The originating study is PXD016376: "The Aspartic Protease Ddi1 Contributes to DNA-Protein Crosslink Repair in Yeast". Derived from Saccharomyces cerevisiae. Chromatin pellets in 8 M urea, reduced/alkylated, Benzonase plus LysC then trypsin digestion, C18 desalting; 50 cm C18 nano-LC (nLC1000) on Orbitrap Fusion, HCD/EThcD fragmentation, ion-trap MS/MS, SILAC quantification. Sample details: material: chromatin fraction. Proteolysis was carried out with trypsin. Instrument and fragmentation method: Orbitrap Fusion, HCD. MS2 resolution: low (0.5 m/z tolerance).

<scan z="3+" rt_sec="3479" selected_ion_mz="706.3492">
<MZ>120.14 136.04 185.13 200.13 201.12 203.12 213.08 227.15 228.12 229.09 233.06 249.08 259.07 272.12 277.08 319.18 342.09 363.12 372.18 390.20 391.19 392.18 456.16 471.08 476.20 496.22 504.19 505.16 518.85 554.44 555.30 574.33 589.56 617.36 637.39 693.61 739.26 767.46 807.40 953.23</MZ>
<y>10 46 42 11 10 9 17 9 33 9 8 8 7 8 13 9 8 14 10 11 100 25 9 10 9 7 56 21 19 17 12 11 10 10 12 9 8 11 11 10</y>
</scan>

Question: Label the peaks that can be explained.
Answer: 319.18 (y3+ +GSR), 456.16 (y4+ +H), 637.39 (y11++), 693.61 (y12++ +I), 767.46 (y13++ +F), 213.08 (b2+ +LV), 342.09 (b3+ +E), 471.08 (b4+ +E), 185.13 (a2+), 953.23 (y16++ or y8-H2O+), 120.14 (Imm-F)

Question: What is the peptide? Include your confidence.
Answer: LVEELFITNSDWDVHGSR - 0.99